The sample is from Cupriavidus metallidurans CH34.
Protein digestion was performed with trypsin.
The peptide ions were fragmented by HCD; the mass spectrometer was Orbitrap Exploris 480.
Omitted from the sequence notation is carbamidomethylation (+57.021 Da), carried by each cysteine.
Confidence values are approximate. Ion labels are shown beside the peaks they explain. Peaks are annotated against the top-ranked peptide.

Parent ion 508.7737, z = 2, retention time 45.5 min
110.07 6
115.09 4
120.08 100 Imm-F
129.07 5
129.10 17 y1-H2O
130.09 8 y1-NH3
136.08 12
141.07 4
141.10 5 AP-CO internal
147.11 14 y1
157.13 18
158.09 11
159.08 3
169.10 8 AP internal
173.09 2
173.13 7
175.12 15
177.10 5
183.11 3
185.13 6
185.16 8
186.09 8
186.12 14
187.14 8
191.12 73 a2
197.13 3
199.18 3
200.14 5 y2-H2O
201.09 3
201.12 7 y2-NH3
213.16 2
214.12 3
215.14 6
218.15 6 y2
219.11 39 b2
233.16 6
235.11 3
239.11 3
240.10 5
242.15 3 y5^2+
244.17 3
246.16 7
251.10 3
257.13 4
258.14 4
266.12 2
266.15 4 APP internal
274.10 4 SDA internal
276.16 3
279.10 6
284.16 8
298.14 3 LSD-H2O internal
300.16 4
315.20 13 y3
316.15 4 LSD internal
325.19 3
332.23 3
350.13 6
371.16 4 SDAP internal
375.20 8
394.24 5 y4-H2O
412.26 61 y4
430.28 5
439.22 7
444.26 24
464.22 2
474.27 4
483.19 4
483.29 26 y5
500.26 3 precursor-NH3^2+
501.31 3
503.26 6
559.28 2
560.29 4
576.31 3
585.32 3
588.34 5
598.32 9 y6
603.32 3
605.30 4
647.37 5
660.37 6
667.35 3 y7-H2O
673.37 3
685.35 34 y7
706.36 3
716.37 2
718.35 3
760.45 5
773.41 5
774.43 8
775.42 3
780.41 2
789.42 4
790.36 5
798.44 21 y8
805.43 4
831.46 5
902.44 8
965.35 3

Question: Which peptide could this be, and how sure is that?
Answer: AFLSDAPPAK
Match confidence: 0.99

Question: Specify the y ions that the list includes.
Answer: y1, y2, y3, y4, y5, y6, y7 and y8.

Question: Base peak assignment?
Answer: It is Imm-F at m/z 120.08: the immonium ion of phenylalanine.